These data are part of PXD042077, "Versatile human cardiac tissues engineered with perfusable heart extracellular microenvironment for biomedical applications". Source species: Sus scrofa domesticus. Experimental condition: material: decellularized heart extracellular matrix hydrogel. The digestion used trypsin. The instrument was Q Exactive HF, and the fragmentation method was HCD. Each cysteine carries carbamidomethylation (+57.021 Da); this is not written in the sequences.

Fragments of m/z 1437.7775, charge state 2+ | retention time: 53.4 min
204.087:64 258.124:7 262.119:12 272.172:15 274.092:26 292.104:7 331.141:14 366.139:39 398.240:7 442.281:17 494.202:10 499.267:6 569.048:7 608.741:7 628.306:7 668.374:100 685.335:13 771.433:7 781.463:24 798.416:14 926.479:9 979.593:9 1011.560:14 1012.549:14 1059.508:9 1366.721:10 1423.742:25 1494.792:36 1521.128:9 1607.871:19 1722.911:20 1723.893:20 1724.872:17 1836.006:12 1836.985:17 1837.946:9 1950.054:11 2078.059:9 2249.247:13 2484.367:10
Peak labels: 272.172 y2; 442.281 y4; 668.374 y6; 781.463 y7; 1011.560 y9; 1366.721 y12; 1423.742 y13; 1494.792 y14; 1607.871 y15; 1722.911 y16; 1836.006 y17; 258.124 b2; 628.306 b6; 685.335 b7; 798.416 b8; 926.479 b9
Possible identities:
1. AWADLAGLQLLDIAGNQLTEIPEGLPR, probability 0.99
PTMs: none
Molecular formula: C129H208N34O40
Explained intensity: 50%
Bonds covered: 16 of 26
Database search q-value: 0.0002
Precursor neutral mass: 2873.540 Da
Order taken from the database: A1-W2, A3-A6, N16-L18, T19-E20, P22-E23, G24-L25, P26-R27